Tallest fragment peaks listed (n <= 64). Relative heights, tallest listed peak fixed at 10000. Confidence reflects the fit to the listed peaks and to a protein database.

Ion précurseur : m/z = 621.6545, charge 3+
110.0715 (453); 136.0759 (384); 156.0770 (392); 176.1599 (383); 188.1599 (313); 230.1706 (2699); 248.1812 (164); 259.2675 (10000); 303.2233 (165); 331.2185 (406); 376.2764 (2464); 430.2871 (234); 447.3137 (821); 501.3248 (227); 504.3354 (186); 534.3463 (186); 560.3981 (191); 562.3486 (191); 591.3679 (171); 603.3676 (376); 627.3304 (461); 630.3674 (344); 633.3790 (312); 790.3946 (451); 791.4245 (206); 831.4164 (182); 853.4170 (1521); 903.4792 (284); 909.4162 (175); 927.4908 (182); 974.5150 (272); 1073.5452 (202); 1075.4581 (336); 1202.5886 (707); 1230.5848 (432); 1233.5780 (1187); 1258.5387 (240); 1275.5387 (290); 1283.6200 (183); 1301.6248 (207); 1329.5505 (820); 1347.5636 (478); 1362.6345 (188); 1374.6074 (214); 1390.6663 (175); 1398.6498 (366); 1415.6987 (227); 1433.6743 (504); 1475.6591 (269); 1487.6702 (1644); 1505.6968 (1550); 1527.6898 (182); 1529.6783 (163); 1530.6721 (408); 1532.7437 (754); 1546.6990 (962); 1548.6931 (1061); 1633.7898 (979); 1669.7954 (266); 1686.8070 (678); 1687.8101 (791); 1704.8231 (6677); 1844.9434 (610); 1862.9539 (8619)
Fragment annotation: 1862.9539 -> prec; 230.1706 -> tag ion; 376.2764 -> y1; 1532.7437 -> y12; 1202.5886 -> a9; 1433.6743 -> y11; 1230.5848 -> b9; 331.2185 -> b1; 630.3674 -> b4; 633.3790 -> y4; 430.2871 -> b2; 501.3248 -> b3; 1301.6248 -> b10; 1362.6345 -> y10; 1283.6200 -> b10-18; 303.2233 -> a1
Proposed peptide: (tmt)-TVAESFSQEAADK(tmt) plus a sodium ion in place of a proton (+21.982 Da), site not determined
Confidence: fair, 75%
Observed mass: 1861.942 Da

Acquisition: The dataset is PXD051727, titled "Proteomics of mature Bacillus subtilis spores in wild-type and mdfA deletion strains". This one is from Bacillus subtilis PY79. Sample details: strain: PY79; material: mature spores; extract: high pH reversed-phase peptide fraction; fraction: 2. Peptides were produced with trypsin as the protease. Note that the instrument was Orbitrap Fusion.